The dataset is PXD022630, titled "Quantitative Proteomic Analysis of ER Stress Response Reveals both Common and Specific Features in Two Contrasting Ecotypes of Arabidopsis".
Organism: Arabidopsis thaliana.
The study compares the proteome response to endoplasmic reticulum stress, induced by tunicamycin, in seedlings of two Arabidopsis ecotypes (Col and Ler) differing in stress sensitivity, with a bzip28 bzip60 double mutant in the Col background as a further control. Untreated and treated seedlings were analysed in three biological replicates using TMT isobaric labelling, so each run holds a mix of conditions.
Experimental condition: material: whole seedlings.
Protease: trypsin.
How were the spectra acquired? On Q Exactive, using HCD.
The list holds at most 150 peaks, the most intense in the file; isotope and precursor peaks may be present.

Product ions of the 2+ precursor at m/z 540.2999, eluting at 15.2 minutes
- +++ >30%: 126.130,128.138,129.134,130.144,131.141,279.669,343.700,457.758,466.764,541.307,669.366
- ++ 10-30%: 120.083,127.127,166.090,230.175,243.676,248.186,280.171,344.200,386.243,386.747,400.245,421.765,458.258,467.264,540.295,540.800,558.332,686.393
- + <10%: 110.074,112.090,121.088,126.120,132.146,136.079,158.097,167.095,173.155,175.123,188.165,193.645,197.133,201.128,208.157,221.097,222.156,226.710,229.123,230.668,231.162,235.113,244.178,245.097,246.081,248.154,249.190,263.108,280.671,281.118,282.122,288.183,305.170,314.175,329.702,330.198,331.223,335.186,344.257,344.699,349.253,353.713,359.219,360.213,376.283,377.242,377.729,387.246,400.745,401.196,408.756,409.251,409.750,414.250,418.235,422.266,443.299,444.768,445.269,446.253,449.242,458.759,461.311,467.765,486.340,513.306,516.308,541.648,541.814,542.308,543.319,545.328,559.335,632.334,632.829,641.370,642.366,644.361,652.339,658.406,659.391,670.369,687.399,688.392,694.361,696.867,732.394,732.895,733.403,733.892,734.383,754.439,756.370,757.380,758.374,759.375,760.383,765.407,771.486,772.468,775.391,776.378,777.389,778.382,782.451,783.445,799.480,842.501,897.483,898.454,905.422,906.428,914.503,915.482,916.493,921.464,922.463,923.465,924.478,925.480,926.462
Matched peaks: 112.090 is imm. R-NH3 | 120.083 is imm. F | 121.088 is imm. F isotope | 126.120 is reporter ion | 126.130 is reporter ion | 127.127 is reporter ion | 128.138 is reporter ion | 129.134 is reporter ion | 130.144 is reporter ion | 131.141 is reporter ion | 132.146 is reporter ion isotope | 166.090 is y1 | 167.095 is y1 isotope | 230.175 is cleaved tag | 263.108 is y2-H2O | 281.118 is y2 | 282.122 is y2 isotope | 335.186 is b4-NH3 2+ | 343.700 is b4 2+ | 344.200 is b4 2+ isotope | 344.699 is b4 2+ 2nd isotope | 400.245 is b5 2+ | 400.745 is b5 2+ isotope | 443.299 is b2 | 449.242 is b6-NH3 2+ | 457.758 is b6 2+ | 458.258 is b6 2+ isotope | 458.759 is b6 2+ 2nd isotope | 540.295 is precursor 2+ | 540.800 is precursor 2+ isotope | 558.332 is b3 | 559.335 is b3 isotope | 658.406 is a4 | 669.366 is b4-NH3 | 670.369 is b4-NH3 isotope | 686.393 is b4 | 687.399 is b4 isotope | 688.392 is b4 2nd isotope | 771.486 is a5 | 782.451 is b5-NH3 | 783.445 is b5-NH3 isotope | 799.480 is b5 | 897.483 is b6-NH3 | 914.503 is b6
Interpretation: (tmt)-RGDQLDF, probability 95%
PTMs: a TMT 6/10/11-plex tag on the N-terminus | Calculated mass: 1078.5610 Da | Matched intensity: 49% | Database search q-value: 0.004 | Stretches of unproven order: R1-G2